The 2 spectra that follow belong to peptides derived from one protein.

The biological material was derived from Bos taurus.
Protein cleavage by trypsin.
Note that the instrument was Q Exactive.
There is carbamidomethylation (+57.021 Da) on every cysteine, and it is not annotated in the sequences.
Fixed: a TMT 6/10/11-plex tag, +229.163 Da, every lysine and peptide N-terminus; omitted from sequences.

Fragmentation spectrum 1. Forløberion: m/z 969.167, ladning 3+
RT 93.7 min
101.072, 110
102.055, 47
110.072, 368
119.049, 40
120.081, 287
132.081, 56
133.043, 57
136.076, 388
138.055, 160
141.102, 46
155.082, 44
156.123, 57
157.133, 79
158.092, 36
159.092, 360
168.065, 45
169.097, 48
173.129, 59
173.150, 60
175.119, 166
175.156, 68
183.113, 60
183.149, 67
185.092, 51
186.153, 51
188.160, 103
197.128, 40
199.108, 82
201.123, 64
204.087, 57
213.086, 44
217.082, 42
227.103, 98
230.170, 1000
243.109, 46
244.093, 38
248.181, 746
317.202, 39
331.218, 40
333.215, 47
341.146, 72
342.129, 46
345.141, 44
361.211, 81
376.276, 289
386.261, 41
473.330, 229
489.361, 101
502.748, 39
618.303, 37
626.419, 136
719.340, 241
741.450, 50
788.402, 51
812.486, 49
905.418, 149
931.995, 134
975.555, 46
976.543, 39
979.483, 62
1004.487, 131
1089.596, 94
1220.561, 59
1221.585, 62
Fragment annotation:
- y2+, 489.361
- y3+, 626.419
- y4+, 741.450
- y5+, 812.486
- y6+, 975.555
- y7+, 1089.596
- b1+, 317.202
- b5+, 719.340
- b6+, 905.418
- b7+, 1004.487
- b9+, 1220.561
- internal TDQ, 345.141
- Imm-Q, 101.072
- Imm-E, 102.055
- Imm-H, 110.072
- Imm-Y, 136.076
- Imm-W, 159.092
- intact tag, 230.170
Hits:
#1 SSEADWVTDQLNQINYADHKL, 0.99

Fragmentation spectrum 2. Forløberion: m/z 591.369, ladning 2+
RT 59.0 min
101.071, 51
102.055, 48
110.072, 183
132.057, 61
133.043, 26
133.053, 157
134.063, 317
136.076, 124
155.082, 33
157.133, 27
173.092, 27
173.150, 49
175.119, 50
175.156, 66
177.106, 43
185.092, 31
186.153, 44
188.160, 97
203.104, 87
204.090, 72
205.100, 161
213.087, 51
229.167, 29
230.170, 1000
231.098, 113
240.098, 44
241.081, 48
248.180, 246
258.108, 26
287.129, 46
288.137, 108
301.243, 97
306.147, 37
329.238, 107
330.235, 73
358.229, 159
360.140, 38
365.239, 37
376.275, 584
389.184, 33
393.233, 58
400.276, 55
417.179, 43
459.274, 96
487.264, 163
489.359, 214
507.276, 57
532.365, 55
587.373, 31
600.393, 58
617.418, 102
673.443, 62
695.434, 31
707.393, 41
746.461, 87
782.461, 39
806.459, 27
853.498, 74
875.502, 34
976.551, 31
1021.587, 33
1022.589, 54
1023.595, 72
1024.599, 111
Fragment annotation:
- y1+, 376.275
- y3+, 532.365
- y4+, 695.434
- y5+, 782.461
- y6+, 853.498
- b1+, 329.238
- b2+, 400.276
- b5+, 707.393
- b6+, 806.459
- a1+, 301.243
- Imm-Y, 136.076
- intact tag, 230.170
Hits:
#1 VASYGVK, 0.99

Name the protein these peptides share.
Complement factor B (CFB, P81187).

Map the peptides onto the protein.
VASYGVK (300-306), SSEADWVTDQLNQINYADHKL (329-349).

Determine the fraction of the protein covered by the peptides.
A total of 28 of 761 residues (4%).